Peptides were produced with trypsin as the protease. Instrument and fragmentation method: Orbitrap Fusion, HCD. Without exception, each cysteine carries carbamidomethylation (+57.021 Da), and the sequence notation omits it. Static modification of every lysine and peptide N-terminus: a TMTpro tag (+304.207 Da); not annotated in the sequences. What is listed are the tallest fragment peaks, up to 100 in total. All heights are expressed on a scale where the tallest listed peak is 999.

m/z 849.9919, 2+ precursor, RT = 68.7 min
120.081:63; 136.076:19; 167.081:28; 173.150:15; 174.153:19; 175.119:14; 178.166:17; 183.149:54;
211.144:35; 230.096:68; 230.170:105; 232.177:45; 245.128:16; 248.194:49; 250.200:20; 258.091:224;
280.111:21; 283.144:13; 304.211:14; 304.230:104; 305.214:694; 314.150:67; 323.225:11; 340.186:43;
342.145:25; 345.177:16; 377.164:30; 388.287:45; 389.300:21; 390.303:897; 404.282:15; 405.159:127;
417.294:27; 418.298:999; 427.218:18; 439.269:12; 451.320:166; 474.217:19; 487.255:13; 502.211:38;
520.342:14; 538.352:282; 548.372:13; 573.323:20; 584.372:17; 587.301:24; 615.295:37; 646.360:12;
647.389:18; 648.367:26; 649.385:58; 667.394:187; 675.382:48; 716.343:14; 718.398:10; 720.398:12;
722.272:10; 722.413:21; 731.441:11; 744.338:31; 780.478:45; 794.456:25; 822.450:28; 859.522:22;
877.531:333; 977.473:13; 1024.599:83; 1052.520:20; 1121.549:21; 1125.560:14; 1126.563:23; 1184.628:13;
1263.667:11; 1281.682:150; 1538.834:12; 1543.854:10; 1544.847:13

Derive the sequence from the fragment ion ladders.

The 2+ precursor at m/z 849.9919 corresponds to a neutral mass of 1697.969 Da.

y series, read from the C-terminus, starting from water plus a proton (19.018):
y1 451.320: +432.302 = K(+304.21)
y2 538.352: +87.032 = S
y3 667.394: +129.042 = E
y4 780.478: +113.084 = L/I
y5 877.531: +97.053 = P
y6 1024.599: +147.068 = F
y7 1184.628: +160.029 = C(+57.02)
y8 1281.682: +97.054 = P
Subtract the last y ion from the whole peptide (MH+): 417.29 = L/I with the terminal +304.21

b series read N-terminus first; origin at a proton (1.007):
b1 418.298: +417.291 = L/I with the terminal +304.21
b3 675.382: +257.084 = tentatively C(+57.02) + P, or E + Q, order unknown
b4 822.450: +147.068 = F

Calculated mass 1697.967 Da; matched peptide IPCFPIESK. The masses do not tell L from I, so that choice is not read from the ladders.

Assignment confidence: very high
Peak labels: Imm-F (120.081) | int. PI-CO (183.149) | int. PI (211.144) | int. PC-CO (230.096) | int. FP (245.128) | int. PC (258.091) | cleaved tag (305.214) | int. PIE (340.186) | a1 (390.303) | int. PCF (405.159) | b1 (418.298) | int. PIES (427.218) | y5(2+) (439.269) | y1 (451.320) | int. FPIE (487.255) | int. PCFP (502.211) | y2-H2O (520.342) | y2 (538.352) | int. PCFPI (615.295) | a3 (647.389) | y3-H2O (649.385) | y3 (667.394) | b3 (675.382) | int. PCFPIE (744.338) | y4 (780.478) | a4 (794.456) | b4 (822.450) | y5-H2O (859.522) | y5 (877.531) | y6 (1024.599) | y7 (1184.628) | y8-H2O (1263.667) | y8 (1281.682)